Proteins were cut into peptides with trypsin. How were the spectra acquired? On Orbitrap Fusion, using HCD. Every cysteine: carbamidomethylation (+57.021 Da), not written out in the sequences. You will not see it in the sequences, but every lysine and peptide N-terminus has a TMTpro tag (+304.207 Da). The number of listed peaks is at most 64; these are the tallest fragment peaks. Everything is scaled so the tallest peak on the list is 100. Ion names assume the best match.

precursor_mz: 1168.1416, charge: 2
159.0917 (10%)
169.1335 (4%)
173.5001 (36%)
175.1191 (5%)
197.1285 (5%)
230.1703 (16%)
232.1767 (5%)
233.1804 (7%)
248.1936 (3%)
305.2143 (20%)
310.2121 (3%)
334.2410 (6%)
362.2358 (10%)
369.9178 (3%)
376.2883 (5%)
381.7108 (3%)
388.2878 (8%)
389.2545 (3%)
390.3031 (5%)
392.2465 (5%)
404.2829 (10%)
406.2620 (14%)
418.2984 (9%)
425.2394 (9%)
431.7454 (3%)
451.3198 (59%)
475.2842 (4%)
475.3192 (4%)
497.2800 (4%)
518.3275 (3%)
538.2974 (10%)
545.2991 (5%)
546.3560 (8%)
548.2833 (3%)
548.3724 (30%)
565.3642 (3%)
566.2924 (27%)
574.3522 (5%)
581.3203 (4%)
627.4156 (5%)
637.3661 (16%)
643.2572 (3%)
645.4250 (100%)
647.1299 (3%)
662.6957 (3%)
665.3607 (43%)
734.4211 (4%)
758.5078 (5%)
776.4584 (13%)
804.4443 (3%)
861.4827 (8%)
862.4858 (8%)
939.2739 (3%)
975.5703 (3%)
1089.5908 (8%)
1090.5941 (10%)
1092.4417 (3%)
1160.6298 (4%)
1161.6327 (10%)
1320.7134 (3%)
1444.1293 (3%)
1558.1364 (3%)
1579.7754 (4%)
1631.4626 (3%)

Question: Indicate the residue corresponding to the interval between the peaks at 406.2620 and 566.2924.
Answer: Difference 160.0304, in line with cysteine (C) with carbamidomethylation (residue mass 160.0306).

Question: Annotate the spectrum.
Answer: 645.4250: y3, 451.3198: y1, 665.3607: b3, 548.3724: y2, 566.2924: b2, 305.2143: intact tag, 637.3661: a3, 406.2620: b1, 538.2974: a2, 159.0917: imm(W), 1090.5941: b7 iso1, 425.2394: int(PVLD), 862.4858: b5 iso1, 1089.5908: b7, 861.4827: b5, 758.5078: y4, 197.1285: int(VP), 627.4156: y3-H2O, 169.1335: int(VP-CO), 1160.6298: b8, 310.2121: int(PVL), 548.2833: b2-H2O

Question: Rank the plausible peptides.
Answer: TCVPVLDAWACLPPK
Estimated probability: 99%

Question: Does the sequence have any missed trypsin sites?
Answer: Missed sites: 0.